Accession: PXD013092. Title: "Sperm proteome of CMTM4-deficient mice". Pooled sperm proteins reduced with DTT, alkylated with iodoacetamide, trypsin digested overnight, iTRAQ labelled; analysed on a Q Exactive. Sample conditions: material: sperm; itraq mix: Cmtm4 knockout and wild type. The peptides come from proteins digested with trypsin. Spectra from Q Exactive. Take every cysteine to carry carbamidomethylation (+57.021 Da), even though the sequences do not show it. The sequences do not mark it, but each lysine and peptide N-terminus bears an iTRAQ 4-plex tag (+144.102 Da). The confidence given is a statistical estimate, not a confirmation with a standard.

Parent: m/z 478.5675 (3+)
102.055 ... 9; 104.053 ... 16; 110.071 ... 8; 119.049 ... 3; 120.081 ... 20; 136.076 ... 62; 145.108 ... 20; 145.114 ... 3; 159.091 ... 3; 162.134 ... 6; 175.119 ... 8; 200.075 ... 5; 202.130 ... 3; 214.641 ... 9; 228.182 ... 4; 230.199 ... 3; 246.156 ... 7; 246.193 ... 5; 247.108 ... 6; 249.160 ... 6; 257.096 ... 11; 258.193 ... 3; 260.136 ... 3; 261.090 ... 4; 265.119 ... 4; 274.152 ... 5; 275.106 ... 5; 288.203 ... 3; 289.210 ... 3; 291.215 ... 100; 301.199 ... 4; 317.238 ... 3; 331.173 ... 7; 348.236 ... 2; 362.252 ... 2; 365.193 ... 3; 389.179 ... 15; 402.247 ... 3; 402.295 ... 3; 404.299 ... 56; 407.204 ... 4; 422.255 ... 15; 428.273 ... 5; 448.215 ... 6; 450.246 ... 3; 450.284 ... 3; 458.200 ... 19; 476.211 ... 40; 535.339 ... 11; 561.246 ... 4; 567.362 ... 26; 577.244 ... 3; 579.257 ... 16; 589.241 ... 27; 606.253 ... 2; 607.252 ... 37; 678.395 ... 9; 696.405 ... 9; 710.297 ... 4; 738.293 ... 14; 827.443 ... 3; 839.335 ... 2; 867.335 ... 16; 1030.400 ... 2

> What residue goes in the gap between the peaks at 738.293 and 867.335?
The residue mass of glutamate (E) is 129.043, which matches the gap of 129.042.

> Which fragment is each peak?
102.055: immonium E
104.053: immonium M
136.076: immonium Y
145.108: cleaved tag
246.156: a1
261.090: internal ME
274.152: b1
291.215: y1
389.179: b2
404.299: y2
448.215: a3
458.200: b3-H2O
476.211: b3
567.362: y3
579.257: a4
589.241: b4-H2O
607.252: b4
678.395: y4-H2O
696.405: y4
710.297: a5
738.293: b5
827.443: y5
839.335: a6
867.335: b6
1030.400: b7

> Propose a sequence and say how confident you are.
1. EDSMMEYLK: secure

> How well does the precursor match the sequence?
The computed m/z is 478.5680; the error is therefore -1.0 ppm.